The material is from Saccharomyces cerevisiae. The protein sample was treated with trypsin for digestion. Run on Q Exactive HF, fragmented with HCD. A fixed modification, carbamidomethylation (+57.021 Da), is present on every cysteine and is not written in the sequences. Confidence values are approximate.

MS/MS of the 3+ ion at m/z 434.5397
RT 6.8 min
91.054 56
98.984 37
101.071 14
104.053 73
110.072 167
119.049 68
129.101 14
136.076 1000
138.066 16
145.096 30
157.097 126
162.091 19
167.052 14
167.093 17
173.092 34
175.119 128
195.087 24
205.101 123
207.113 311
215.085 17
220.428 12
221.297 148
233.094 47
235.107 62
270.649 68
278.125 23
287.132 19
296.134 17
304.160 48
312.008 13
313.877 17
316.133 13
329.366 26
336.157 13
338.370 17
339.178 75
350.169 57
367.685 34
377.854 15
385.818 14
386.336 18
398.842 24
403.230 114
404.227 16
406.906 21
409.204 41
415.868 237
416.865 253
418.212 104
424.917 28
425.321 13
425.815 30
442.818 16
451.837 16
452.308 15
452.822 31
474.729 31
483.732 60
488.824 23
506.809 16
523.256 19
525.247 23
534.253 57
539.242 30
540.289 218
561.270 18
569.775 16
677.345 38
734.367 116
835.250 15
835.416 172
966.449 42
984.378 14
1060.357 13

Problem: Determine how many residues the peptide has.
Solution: Its length is 11 residues.

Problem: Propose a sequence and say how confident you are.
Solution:
- YATMTGHHVER - firm

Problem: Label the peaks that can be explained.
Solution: {"136.08": "imm. Y", "207.11": "a2+", "540.29": "y4+", "835.42": "y7+", "110.07": "imm. H", "175.12": "y1+", "205.10": "internal-TM-CO", "734.37": "y6+", "403.23": "y3+", "418.21": "y7++", "339.18": "y5++", "104.05": "imm. M", "270.65": "y4++", "235.11": "b2+", "483.73": "y8++", "534.25": "y9++", "304.16": "y2+", "233.09": "internal-TM", "966.45": "y8+", "409.20": "y7-H2O++", "677.35": "y5+", "367.69": "y6++", "173.09": "internal-AT", "474.73": "y8-H2O++", "145.10": "internal-AT-CO", "195.09": "internal-GH", "278.13": "internal-TGH-H2O", "525.25": "y9-H2O++", "287.13": "y2-NH3+", "523.26": "y4-NH3+", "561.27": "y10-NH3++", "167.09": "internal-GH-CO", "215.09": "internal-TM-H2O", "296.13": "internal-TGH", "569.78": "y10++", "336.16": "b3+"}

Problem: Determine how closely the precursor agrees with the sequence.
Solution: m/z calculated: 434.5400. Resulting error: -0.8 ppm.